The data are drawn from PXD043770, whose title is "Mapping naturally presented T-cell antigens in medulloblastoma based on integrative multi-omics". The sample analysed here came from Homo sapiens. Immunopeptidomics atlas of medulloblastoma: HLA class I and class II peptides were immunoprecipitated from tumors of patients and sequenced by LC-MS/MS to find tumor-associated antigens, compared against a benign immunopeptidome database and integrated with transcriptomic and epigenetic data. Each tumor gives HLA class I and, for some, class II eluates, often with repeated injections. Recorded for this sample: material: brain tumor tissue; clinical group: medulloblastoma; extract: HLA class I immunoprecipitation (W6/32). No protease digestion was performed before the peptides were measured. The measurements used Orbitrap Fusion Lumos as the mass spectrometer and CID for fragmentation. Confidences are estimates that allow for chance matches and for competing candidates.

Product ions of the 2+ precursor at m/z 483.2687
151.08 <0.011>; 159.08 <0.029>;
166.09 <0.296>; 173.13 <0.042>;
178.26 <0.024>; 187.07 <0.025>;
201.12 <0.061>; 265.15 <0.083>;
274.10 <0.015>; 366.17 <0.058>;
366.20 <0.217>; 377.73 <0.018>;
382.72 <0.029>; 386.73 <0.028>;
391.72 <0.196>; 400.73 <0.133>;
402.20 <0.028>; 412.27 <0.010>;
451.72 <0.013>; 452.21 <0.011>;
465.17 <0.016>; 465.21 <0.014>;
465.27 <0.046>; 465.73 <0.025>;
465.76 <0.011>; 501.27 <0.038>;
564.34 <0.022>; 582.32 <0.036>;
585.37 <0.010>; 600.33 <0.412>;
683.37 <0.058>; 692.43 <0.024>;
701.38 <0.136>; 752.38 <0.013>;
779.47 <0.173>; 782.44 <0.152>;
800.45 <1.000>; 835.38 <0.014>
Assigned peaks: {"159.08": "a2", "166.09": "y1", "173.13": "internal-VT-CO", "187.07": "b2", "201.12": "internal-VT", "265.15": "y2", "274.10": "b3", "366.20": "y3", "391.72": "b8-H2O 2+", "400.73": "b8 2+", "402.20": "b4", "465.27": "y4", "501.27": "b5", "564.34": "y5", "582.32": "b6-H2O", "600.33": "b6", "683.37": "b7-H2O", "692.43": "y6", "701.38": "b7", "779.47": "y7", "782.44": "b8-H2O", "800.45": "b8"}
Candidates:
  DASKVVTVF: 99%
PTMs: none; Formula: C44H72N10O14; Precursor mass error: -0.1 ppm; Protein match: WD repeat-containing protein 1 (WDR1, O75083)